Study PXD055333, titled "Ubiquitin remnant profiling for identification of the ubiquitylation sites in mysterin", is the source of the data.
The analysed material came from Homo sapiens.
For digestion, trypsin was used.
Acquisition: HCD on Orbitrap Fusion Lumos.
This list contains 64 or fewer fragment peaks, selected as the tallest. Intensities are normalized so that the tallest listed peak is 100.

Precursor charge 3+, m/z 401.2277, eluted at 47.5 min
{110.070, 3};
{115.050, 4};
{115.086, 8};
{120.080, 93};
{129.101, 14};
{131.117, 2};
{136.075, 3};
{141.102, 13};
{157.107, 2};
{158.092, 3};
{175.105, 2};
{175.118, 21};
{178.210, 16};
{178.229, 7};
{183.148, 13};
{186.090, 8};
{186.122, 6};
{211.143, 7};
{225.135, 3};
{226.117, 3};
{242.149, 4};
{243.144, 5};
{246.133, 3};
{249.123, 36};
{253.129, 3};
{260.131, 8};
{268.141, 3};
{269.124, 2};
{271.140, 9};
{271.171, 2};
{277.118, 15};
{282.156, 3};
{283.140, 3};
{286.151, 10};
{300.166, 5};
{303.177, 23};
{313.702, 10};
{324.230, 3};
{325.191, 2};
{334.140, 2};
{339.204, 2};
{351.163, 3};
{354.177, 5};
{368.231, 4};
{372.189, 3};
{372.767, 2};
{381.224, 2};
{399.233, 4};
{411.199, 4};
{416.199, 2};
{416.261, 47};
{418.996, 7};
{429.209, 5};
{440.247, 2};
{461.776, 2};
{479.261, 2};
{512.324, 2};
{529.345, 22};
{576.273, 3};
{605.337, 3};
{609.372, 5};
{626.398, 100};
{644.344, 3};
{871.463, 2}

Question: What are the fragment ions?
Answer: {"immonium F": 120.080, "y1-H2O": 157.107, "y1-NH3": 158.092, "y1": 175.118, "internal PL-CO": 183.148, "internal PL": 211.143, "internal LQ": 242.149, "a2": 249.123, "b2": 277.118, "y2-NH3": 286.151, "internal GK[GG]": 300.166, "y2": 303.177, "y5++": 313.702, "internal PLL": 324.230, "b3": 334.140, "y3-NH3": 399.233, "internal EGK[GG]-H2O": 411.199, "y3": 416.261, "internal EGK[GG]": 429.209, "y4": 529.345, "b4": 576.273, "y5-NH3": 609.372, "y5": 626.398}

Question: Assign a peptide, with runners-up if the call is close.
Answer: FEGK[GG]PLLQR
Confidence: near certain

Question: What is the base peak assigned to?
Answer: m/z 626.398 is due to y5, that is, the last 5 residues (PLLQR), charge 1+.

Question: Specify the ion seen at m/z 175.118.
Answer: m/z 175.118 is due to y1, that is, the last residue (R), charge 1+.

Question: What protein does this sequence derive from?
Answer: BolA-like protein 2 (BOLA2, Q9H3K6), residues 44 to 52.